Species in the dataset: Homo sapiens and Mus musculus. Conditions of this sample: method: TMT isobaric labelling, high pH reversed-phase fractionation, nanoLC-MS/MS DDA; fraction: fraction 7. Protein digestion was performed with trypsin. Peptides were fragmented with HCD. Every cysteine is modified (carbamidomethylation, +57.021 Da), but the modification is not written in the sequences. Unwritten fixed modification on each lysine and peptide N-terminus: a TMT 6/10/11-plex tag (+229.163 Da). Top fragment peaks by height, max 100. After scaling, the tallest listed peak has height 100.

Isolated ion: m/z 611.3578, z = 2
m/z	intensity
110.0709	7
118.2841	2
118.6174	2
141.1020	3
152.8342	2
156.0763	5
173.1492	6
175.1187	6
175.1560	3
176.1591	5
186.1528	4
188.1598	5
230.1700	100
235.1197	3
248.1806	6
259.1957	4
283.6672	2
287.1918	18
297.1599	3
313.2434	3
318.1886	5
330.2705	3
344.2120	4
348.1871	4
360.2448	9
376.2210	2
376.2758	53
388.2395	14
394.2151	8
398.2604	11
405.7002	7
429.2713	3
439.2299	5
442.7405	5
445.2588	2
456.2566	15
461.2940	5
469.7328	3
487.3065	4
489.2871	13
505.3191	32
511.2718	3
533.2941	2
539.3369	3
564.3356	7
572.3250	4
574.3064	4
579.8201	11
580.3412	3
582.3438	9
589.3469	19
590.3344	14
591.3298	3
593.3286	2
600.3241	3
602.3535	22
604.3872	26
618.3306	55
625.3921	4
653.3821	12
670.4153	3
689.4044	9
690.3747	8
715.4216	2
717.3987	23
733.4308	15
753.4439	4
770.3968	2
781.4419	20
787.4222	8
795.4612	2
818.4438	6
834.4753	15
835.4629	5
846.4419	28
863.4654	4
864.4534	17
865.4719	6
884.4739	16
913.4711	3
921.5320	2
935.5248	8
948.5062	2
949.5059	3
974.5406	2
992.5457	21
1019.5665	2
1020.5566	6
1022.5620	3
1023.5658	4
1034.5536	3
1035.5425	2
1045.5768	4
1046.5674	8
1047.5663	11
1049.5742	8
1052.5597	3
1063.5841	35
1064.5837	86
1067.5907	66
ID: GTTEVEK
Est. probability: 99%
Mods: only the fixed ones | Calculated monoisotopic mass: 1220.7018 Da | Precursor error: -0.6 ppm | Share of listed intensity explained: 44% | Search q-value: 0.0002 | Protein: Chromodomain-helicase-DNA-binding protein 4 (Chd4, Q6PDQ2) | Location: 1640-1646 | Taxon: Mus musculus | Stretches of unproven order: none
Labelled peaks:
- 376.28: y1
- 505.32: y2
- 604.39: y3
- 733.43: y4
- 834.48: y5
- 935.52: y6
- 287.19: b1
- 388.24: b2
- 489.29: b3
- 618.33: b4
- 717.40: b5
- 846.44: b6
- 487.31: y2-H2O
- 715.42: y4-H2O
- 600.32: b4-H2O
- 259.20: a1
- 360.24: a2
- 461.29: a3
- 590.33: a4
- 689.40: a5
- 818.44: a6
- 602.35: precursor-H2O++
- 230.17: tag ion